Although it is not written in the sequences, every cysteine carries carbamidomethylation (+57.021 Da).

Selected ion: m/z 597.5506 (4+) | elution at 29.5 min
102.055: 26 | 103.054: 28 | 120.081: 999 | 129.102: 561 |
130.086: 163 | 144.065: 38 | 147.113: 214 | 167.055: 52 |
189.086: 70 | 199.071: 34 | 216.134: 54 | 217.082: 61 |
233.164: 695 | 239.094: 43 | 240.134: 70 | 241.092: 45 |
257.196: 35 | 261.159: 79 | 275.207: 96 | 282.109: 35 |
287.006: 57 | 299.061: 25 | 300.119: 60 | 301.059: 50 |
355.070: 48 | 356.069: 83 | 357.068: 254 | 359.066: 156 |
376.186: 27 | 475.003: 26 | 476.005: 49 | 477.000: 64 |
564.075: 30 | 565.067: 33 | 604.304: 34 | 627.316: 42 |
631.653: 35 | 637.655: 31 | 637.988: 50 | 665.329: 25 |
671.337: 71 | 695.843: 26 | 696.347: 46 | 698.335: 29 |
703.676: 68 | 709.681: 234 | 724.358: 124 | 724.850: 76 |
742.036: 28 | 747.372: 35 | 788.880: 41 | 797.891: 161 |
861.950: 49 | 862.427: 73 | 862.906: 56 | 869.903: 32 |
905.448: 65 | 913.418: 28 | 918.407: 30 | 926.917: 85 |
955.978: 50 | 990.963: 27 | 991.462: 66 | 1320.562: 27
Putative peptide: FIDTTSKFGHGRFQTMEEKK
Posterior probability: 99%
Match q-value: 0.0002 | Precursor neutral mass: 2386.173 Da | Order taken from the database: S6-K7, G11-T15, M16-E18
Ion assignments:
ion	m/z
imm F	120.081
a2+	233.164
y1-H2O+	129.102
y18+++	709.681
y1+	147.113
y1-NH3+	130.086
y13++	797.891
y12++	724.358
y2+	275.207
b2+	261.159
b15++	862.427
y17+++	671.337
int(TS)	189.086
y15++	905.448
int(DT)	217.082
int(SK)	216.134
y16+++ isotope	637.988
y16++	955.978
y10++	627.316
y13-H2O++	788.880
y2-H2O+	257.196
y19+++	747.372
int(DT-H2O)	199.071
y16+++	637.655
b3+	376.186
y11++	695.843
imm E	102.055
b12-H2O++	665.329

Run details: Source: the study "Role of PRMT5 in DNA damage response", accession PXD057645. Source species: Homo sapiens. Conditions of this sample: treatment: untreated. The digest was prepared with trypsin. Acquisition: HCD on Orbitrap Exploris 240.